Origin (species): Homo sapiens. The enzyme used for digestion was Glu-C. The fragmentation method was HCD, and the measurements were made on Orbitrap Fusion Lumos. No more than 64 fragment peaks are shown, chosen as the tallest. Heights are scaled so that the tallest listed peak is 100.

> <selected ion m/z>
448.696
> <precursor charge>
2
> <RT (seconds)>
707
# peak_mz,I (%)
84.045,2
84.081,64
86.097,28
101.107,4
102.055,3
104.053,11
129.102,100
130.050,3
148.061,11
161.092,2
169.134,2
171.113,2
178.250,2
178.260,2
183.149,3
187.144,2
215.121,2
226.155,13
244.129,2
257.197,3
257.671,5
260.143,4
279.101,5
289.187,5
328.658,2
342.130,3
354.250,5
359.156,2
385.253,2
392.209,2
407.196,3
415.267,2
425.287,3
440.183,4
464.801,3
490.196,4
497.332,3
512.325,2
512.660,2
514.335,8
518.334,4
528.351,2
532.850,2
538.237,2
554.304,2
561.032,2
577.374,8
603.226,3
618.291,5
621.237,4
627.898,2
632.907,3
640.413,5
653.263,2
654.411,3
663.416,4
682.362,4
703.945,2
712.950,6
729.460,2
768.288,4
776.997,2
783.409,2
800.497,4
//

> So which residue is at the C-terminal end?
Glutamate [E].

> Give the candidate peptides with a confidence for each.
KDDMKME [near certain]

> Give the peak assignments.
- Imm-E-H2O, 84.045
- Imm-K-NH3, 84.081
- a1, 101.107
- Imm-E, 102.055
- Imm-M, 104.053
- y1-H2O, 130.050
- y1, 148.061
- b2, 244.129
- y2, 279.101
- b3-NH3, 342.130
- b3, 359.156
- y3, 407.196
- prec-NH3++, 440.183
- b4, 490.196
- y4, 538.237
- b5, 618.291
- y5, 653.263
- y6, 768.288